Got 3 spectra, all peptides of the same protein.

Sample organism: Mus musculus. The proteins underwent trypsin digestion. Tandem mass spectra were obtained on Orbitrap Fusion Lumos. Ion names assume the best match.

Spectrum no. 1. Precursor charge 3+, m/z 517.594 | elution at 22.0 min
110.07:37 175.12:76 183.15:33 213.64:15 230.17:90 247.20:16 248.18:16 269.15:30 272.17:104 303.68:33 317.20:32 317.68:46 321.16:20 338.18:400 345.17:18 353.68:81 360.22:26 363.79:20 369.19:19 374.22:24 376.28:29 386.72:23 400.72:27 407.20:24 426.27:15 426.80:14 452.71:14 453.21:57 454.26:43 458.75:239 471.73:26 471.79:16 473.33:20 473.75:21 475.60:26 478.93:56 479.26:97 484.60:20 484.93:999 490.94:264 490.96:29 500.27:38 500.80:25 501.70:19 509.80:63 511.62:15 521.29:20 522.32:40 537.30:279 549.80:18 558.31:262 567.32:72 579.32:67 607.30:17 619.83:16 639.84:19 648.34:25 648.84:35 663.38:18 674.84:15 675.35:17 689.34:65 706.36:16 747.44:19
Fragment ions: {"y(1)": 175.12, "y(2)": 338.18, "y(3)": 453.21, "y(5)": 706.36, "y(5)++": 353.68, "y(7)++": 458.75, "b(1)": 317.20, "b(2)": 454.26, "b(8)++": 607.30, "y(2)-NH3": 321.16, "y(5)-NH3": 689.34, "y(5)-NH3++": 345.17, "y(8)-H3PO4++": 500.27, "b(3)-H3PO4": 537.30, "b(3)-H3PO4++": 269.15, "b(4)-H3PO4++": 317.68, "b(5)-H3PO4": 747.44, "b(5)-H3PO4++": 374.22, "b(7)-H3PO4++": 500.80, "b(8)-H3PO4++": 558.31, "b(9)-H3PO4++": 639.84, "a(2)": 426.27, "p-H3PO4+++": 484.93, "PRD internal": 369.19, "PIPRD internal": 579.32, "H immonium": 110.07, "whole tag": 230.17}
Ranking:
  [TMT6plex]-SHT[Phospho]PIPRDYR	0.99

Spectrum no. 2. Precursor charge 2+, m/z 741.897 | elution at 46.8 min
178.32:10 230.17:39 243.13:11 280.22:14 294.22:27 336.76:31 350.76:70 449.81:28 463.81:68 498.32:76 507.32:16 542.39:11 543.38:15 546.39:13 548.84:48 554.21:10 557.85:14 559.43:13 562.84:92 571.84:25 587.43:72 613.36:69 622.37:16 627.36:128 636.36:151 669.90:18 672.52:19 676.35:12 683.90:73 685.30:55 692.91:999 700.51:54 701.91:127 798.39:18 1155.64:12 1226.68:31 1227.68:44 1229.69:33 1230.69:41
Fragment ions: {"b(1)": 587.43, "b(2)": 700.51, "b(4)++": 463.81, "b(7)++": 676.35, "y(2)-H2O": 243.13, "y(6)-H3PO4": 685.30, "y(7)-H3PO4": 798.39, "b(5)-H3PO4++": 498.32, "b(6)-H3PO4++": 562.84, "b(7)-H3PO4++": 627.36, "a(1)": 559.43, "a(2)": 672.52, "p-H3PO4++": 692.91, "whole tag": 230.17}
Ranking:
  [TMT6plex]-K[TMT6plex]LPES[Phospho]EEL	0.99

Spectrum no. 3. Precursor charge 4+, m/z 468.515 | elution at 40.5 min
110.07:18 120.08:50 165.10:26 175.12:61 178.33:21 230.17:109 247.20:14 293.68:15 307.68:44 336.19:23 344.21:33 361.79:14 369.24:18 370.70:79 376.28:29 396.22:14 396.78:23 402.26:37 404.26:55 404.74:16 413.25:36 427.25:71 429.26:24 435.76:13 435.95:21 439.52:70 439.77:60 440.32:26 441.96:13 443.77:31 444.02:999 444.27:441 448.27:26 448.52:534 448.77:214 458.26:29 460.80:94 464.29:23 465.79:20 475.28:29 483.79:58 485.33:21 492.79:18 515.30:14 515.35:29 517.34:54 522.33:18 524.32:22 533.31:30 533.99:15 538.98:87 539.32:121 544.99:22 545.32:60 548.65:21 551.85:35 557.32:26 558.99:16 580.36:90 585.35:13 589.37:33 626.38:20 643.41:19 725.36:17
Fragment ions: {"y(1)": 175.12, "y(4)++": 404.26, "y(5)++": 460.80, "y(6)++": 517.34, "b(1)": 344.21, "b(2)": 458.26, "b(3)++": 307.68, "b(4)++": 336.19, "y(2)-NH3": 515.35, "y(3)-NH3": 643.41, "y(7)-H3PO4++": 551.85, "y(8)-H3PO4++": 580.36, "b(5)-H3PO4++": 370.70, "b(6)-H3PO4++": 427.25, "b(7)-H3PO4++": 483.79, "b(8)-H3PO4++": 557.32, "p-H3PO4++++": 444.02, "F immonium": 120.08, "whole tag": 230.17, "p-H3PO4++++ M+1": 444.27}
Ranking:
  [TMT6plex]-NNRGS[Phospho]LLFQK[TMT6plex]R	0.99

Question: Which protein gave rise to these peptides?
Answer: Myozenin-3 (Myoz3, Q8R4E4).

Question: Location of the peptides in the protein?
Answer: NNRGSLLFQKR (45-55), SHTPIPRDYR (177-186), KLPESEEL (238-245).

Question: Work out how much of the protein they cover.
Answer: 29 of 245 residues (12%).